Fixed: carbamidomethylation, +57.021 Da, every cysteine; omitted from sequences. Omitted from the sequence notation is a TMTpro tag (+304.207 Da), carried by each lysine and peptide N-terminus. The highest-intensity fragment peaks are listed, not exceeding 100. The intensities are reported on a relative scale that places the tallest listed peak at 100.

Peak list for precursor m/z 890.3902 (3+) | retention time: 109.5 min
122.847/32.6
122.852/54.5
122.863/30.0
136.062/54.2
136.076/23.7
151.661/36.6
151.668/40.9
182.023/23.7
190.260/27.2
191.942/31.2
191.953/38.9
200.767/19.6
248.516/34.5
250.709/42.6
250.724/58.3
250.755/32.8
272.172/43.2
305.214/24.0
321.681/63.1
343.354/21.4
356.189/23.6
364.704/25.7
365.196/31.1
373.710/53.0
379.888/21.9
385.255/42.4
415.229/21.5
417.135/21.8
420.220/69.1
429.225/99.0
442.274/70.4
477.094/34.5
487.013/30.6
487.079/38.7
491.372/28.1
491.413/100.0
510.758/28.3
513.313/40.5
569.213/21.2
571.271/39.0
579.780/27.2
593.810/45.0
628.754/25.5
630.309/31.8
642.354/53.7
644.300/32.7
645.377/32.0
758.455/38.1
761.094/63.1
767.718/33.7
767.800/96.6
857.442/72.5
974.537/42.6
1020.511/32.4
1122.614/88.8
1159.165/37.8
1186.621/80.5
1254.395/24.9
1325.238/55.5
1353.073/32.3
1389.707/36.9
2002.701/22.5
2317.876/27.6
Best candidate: HAESQYS(+79.97)S(+79.97)EPDSELLM(+15.99)LPR [very strong, 98%]
Formula: C101[13C]7H172N26[15N]2O44P2S
Monoisotopic mass: 2668.1454 Da
Cleavages seen: 12 of 18
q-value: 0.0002
Species: Mus musculus
Order not shown by the fragments: S7-E9, P10-D11, S12-E13, L15-M16, P18-R19
Fragment matches: 136.076 imm Y, 272.172 y2, 305.214 whole tag, 321.681 b3++, 356.189 b4-H2O++, 365.196 b4++, 385.255 y3, 420.220 b5-H2O++, 429.225 b5++, 442.274 b1, 510.758 b6++, 513.313 b2, 593.810 y10++, 642.354 b3, 645.377 y5, 758.455 y6, 857.442 b5, 974.537 y8, 1020.511 b6, 1122.614 y10-CH4SO, 1186.621 y10

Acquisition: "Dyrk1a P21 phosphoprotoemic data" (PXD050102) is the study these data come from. Sampled organism(s): Mus musculus. Experimental condition: material: whole brain; time: postnatal day 21; extract: phosphopeptide immunoaffinity enrichment. Enzymatic digestion was performed using trypsin. Mass spectrometer Orbitrap Fusion, fragmentation HCD.